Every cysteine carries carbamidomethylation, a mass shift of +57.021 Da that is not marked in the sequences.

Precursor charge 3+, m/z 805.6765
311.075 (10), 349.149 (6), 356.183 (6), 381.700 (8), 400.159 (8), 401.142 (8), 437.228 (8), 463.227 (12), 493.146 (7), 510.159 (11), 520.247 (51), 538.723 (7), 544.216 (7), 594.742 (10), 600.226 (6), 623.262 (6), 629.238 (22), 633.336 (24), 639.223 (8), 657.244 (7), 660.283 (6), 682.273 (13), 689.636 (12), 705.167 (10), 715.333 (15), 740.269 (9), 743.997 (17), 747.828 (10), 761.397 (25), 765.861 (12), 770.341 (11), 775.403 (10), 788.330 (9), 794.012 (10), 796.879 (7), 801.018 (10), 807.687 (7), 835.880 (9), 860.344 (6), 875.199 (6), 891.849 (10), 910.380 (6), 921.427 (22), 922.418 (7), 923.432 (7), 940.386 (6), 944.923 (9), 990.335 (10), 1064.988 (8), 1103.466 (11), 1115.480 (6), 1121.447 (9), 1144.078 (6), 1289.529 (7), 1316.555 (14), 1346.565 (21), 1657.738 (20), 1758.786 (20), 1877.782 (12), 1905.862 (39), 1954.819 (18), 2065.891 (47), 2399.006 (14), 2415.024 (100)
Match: EGYCFTEVLQNMCQIGSSNR with a sodium ion in place of a proton (+21.982 Da) (unlocalised)
Est. probability: 0.90
Close rivals: none
Interpreted peaks:
ion	m/z
y4	463.227
b4	510.159
y5	520.247
a5	629.238
y6	633.336
b5-H2O	639.223
b5	657.244
b6-H2O	740.269
y7	761.397
y8	921.427
y16-NH3^2+	944.923
b9-H2O	1103.466
b9	1121.447
y14	1657.738
y15	1758.786
b15-H2O	1877.782
y16	1905.862
y17	2065.891
precursor	2415.024

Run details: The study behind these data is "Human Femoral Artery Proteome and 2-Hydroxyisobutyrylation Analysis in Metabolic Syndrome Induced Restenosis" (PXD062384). The sample material stems from Homo sapiens. The protein sample was treated with trypsin for digestion. The mass spectrometer used for acquisition was timsTOF Pro. Where isotope peaks gave a fragment's charge, it was converted to its singly charged m/z.